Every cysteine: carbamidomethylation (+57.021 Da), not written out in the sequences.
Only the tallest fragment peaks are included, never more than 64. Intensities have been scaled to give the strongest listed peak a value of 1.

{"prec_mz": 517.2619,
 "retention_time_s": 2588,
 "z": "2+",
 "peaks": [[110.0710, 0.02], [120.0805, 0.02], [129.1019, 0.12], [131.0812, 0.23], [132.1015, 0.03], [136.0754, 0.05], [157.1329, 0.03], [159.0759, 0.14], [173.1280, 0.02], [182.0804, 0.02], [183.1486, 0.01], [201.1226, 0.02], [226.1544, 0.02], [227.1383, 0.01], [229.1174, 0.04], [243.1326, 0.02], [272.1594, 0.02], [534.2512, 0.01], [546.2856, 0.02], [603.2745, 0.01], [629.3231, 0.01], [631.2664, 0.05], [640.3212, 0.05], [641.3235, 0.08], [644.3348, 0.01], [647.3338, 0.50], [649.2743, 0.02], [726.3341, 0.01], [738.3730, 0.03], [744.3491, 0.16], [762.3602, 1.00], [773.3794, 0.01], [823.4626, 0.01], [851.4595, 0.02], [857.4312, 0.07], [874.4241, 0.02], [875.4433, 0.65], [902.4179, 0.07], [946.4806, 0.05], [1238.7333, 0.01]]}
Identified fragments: 762.3602 y6+, 875.4433 y7+, 647.3338 y5+, 131.0812 a2+, 744.3491 y6-H2O+, 159.0759 b2+, 857.4312 y7-H2O+, 902.4179 b8+, 946.4806 y8+, 229.1174 internal ID, 132.1015 y1+, 546.2856 y4+, 201.1226 internal ID-CO, 874.4241 a8+, 272.1594 b3+, 243.1326 y2-H2O+, 629.3231 y5-H2O+, 644.3348 b6+, 773.3794 b7+
Best candidate: SAIDTREEL - firm, 99%
Cleavages seen: 8 of 8
Source protein: Centrosomal protein of 170 kDa (CEP170, Q5SW79)
Order not fixed by the main ion series: none

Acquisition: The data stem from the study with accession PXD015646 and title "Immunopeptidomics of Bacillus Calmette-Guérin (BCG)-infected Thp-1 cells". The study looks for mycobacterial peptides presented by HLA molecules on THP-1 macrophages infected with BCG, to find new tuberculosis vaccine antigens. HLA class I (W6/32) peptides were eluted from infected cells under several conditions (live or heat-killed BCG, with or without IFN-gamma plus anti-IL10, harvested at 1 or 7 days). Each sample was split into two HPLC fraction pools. Sample conditions: organism: Homo sapiens infected with Mycobacterium bovis BCG; strain: THP-1; material: macrophage-like cells (PMA-differentiated); treatment: infection with BCG-GFP; extract: HLA class I-bound peptides (W6/32 immunoprecipitation); fraction: pooled even HPLC fractions. The peptides under study were measured in the absence of a protease digestion step. The instrument was Orbitrap Fusion Lumos.